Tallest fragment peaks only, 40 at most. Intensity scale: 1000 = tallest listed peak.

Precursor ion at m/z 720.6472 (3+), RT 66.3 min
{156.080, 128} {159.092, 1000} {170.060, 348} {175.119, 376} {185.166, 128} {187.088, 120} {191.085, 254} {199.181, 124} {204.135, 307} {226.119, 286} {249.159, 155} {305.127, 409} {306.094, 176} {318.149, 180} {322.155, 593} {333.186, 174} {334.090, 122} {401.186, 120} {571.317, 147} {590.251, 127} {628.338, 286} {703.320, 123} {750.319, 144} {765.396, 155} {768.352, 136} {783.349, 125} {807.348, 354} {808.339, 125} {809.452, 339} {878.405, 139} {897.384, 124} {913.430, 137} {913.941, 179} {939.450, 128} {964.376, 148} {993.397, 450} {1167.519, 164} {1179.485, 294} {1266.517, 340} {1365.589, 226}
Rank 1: WYQM[+15.9949]GIVSWGEGC[+57.0215]DRDGK
Estimated probability: 90%
Elemental formula: C93H134N26O30S2 | Error: -0.1 ppm | Backbone bonds with an ion: 8 of 17 | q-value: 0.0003 | Order taken from the database: W1-M4, G5-I6, G10-E11, C13-D16, G17-K18
Fragment assignments: 159.092 is imm(W), 204.135 is y2, 318.149 is int M[+15.9949]GI, 322.155 is a2, 590.251 is y10++, 750.319 is y6, 768.352 is y14++, 807.348 is y7, 897.384 is y16-NH3++, 993.397 is y9, 1167.519 is b9, 1179.485 is y10, 1266.517 is y11, 1365.589 is y12

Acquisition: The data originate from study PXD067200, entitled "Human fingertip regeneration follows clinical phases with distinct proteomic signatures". Sample organism: Homo sapiens. The sample: material: wound fluid; clinical group: fingertip amputation wound; treatment: silicone finger cap. Proteolytic enzyme: trypsin. Analysis was carried out on Q Exactive HF.